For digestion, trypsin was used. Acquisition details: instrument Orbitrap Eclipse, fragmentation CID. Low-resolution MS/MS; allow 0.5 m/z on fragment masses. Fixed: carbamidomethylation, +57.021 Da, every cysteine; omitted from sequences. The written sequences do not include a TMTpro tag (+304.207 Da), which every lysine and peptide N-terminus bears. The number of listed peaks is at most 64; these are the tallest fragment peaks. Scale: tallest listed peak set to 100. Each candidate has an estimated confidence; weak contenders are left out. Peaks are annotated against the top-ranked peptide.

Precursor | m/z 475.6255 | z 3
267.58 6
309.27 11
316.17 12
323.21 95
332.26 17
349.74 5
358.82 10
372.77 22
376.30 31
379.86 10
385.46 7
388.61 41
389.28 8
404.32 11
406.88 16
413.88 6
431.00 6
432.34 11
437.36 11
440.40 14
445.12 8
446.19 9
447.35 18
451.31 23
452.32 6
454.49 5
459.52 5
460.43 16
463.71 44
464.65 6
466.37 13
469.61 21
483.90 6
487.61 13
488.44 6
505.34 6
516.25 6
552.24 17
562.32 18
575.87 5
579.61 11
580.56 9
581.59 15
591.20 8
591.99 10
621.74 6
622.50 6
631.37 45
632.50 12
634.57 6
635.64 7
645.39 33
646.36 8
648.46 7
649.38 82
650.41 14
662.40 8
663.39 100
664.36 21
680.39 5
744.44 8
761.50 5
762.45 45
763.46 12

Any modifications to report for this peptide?
No modifications to list.

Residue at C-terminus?
Lysine (K)

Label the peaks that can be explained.
451.31: y1 +K; 552.24: y2 +T; 649.38: y3 +P; 762.45: y4 +L; 432.34: y5++ +T; 562.32: b2 +EQ; 663.39: b3 +T; 388.61: b4++ +L; 437.36: b5++ +P; 631.37: y3-H2O; 379.86: b4-H2O++; 469.61: precursor-H2O+++; 452.32: y1 M+1; 632.50: y3-H2O M+1; 650.41: y3 M+1; 664.36: b3 M+1; 763.46: y4 M+1

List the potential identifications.
EQTLPTK (confident, 99%)

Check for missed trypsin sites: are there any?
No.

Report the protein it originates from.
Homeobox protein DBX1 (DBX1, A6NMT0), residues 252 to 258.

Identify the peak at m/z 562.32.
m/z 562.32 = b2; the first 2 residues (EQ), charge 1+.

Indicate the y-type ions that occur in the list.
y1, y2, y3, y4 and y5.